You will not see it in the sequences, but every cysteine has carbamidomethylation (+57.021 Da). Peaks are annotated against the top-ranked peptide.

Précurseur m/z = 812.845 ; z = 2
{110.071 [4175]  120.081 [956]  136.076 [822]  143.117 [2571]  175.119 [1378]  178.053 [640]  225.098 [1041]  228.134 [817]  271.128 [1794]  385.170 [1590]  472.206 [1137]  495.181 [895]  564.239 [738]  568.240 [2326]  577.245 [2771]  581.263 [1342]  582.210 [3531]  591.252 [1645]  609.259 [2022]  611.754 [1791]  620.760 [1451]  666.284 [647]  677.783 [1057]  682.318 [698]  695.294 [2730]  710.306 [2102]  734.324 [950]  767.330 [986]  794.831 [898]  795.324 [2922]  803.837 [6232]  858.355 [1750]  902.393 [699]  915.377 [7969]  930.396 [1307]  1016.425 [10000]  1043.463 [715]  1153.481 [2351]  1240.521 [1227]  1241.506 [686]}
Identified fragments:
- y(8), 1016.43
- y(7), 915.38
- precursor-H2O^2+, 803.84
- H immonium, 110.07
- y(4), 582.21
- y(9)^2+, 577.25
- y(5), 695.29
- y(9), 1153.48
- y(9)-H2O^2+, 568.24
- b(6), 710.31
- b(5), 609.26
- b(2), 271.13
- y(10)-H2O^2+, 611.75
- y(6), 858.36
- b(5)-H2O, 591.25
- b(3), 385.17
- y(10)^2+, 620.76
- y(1), 175.12
- a(5), 581.26
- b(8), 930.40
- y(10), 1240.52
- b(4), 472.21
- y(11)^2+, 677.78
- int. SH, 225.10
- b(7), 767.33
- y(12)^2+, 734.32
- y(3), 495.18
- Y immonium, 136.08
- int. LN, 228.13
- a(8), 902.39
Putative peptide: [Formyl]-ELNSHTGYLSCCR
Assignment confidence: very likely, 90%
Molecular formula: C65H101N21O24S2 | Calculated mass: 1623.6770 Da | Share of listed intensity explained: 86% | Cleavages seen: 11 of 12 | Protein's organism: Dictyostelium discoideum | Measured neutral mass: 1623.675 Da | Residues the ladder does not order: none

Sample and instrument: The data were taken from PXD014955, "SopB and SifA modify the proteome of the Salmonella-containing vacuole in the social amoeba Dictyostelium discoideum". Species in the dataset: Dictyostelium discoideum and Salmonella enterica subsp. enterica serovar Typhimurium str. 14028S. Sample details: fraction: gel slice 7. Digested with trypsin. Which instrument and fragmentation? Q Exactive and HCD.